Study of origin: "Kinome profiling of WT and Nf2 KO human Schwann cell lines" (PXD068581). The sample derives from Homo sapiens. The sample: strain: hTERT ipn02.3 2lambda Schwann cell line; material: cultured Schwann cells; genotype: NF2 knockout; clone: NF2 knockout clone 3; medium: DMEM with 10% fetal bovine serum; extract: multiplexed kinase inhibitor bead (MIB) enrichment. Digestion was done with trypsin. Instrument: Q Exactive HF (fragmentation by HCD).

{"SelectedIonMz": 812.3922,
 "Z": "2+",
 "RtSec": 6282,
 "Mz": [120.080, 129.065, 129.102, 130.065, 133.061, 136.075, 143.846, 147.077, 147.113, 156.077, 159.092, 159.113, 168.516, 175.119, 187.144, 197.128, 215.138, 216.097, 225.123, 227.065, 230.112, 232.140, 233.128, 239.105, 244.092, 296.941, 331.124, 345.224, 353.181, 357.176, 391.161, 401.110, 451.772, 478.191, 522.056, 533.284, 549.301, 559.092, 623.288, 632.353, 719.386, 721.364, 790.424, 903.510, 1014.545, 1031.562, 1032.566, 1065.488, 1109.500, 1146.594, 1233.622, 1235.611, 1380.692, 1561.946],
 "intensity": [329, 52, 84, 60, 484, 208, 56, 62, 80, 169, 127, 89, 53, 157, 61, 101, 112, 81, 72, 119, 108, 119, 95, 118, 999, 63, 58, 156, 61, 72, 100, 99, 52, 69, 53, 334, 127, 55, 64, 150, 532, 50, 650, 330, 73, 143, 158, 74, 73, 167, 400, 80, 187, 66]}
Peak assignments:
mz,ion
244.092,b(2)
790.424,y(8)
719.386,y(7)
1233.622,y(12)
533.284,y(5)
903.510,y(9)
120.080,imm. F
1380.692,y(13)
1146.594,y(11)
1032.566,y(10) M+1
175.119,y(1)
345.224,y(3)
632.353,y(6)
1031.562,y(10)
232.140,y(2)
227.065,b(2)-17
391.161,b(3)
216.097,a(2)
1014.545,y(10)-17
357.176,internal DQL
478.191,b(4)
331.124,internal SDQ
First choice: DQFSDQLASVGMLGR
Match probability: 99%
Monoisotopic mass: 1622.7723 Da
Precursor error: -1.5 ppm
Cleavages seen: 12 of 14
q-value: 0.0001
Species: Homo sapiens
Residues whose order the peaks leave open: D1-Q2, G11-M12